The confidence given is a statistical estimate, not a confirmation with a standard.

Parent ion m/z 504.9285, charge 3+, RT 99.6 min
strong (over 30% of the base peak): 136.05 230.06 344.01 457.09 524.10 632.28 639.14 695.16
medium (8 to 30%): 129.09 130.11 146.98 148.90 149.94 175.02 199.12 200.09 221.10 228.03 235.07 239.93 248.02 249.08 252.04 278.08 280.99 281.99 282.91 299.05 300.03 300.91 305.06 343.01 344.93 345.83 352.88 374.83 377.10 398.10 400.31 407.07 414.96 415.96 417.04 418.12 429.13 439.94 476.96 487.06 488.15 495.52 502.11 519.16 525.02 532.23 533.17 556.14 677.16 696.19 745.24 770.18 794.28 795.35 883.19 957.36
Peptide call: NDNLVYVYNLGTK, 99%
Elemental formula: C68H105N17O22; Mass error: +1.1 ppm; Share of listed intensity explained: 35%; Bond coverage: 11 of 12; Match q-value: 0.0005; Precursor neutral mass: 1511.764 Da; Order not shown by the fragments: N1-D2
Peaks accounted for:
mz,ion
146.98,y1 +K
248.02,y2 +T
305.06,y3 +G
418.12,y4 +L
532.23,y5 +N
695.16,y6 +Y
794.28,y7 +V
398.10,y7++
957.36,y8 +Y
230.06,b2 +ND
344.01,b3 +N
457.09,b4 +L
556.14,b5 +V
429.13,a4
136.05,imm(Y)
696.19,y6 isotope
795.35,y7 isotope

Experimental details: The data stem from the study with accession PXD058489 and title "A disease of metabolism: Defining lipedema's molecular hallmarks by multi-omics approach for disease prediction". Species of origin: Homo sapiens. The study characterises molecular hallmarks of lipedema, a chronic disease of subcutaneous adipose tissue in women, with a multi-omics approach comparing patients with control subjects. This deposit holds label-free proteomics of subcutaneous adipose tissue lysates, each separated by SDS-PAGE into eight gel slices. Recorded for this sample: run type: fraction series; material: subcutaneous adipose tissue; fraction: gel slice 1. The digesting enzyme was trypsin. Mass spectrometer: Orbitrap Fusion Lumos. Low-resolution MS/MS; allow 0.5 m/z on fragment masses.